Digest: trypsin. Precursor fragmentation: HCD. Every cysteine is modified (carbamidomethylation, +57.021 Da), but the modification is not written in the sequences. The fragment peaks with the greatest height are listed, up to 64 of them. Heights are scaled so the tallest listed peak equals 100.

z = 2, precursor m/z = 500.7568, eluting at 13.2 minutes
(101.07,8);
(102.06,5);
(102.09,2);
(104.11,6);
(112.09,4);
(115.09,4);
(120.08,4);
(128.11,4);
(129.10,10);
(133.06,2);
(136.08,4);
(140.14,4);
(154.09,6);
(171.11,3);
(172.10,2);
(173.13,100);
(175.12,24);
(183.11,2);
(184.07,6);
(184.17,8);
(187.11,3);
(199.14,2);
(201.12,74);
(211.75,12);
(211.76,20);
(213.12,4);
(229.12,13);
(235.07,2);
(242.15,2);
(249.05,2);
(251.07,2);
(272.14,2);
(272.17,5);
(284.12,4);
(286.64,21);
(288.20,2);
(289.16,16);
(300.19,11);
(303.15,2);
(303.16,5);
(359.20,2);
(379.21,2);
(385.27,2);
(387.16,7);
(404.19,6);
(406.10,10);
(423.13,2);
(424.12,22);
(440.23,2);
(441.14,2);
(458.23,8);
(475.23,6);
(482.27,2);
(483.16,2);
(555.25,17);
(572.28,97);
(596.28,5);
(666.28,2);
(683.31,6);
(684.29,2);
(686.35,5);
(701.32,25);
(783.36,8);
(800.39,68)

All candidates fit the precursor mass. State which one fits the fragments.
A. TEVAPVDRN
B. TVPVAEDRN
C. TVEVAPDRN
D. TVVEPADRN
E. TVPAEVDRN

D

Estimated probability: 0.99
Assigned peaks:
* 102.06 = immonium E
* 112.09 = immonium R-NH3
* 133.06 = y1
* 173.13 = a2
* 183.11 = b2-H2O
* 199.14 = int VV
* 201.12 = b2
* 229.12 = int VE
* 272.14 = y2-NH3
* 284.12 = int PAD
* 286.64 = y5 2+
* 289.16 = y2
* 300.19 = b3
* 387.16 = y3-NH3
* 404.19 = y3
* 440.23 = int PADR
* 475.23 = y4
* 555.25 = y5-NH3
* 572.28 = y5
* 683.31 = y6-H2O
* 684.29 = y6-NH3
* 701.32 = y6
* 783.36 = y7-NH3
* 800.39 = y7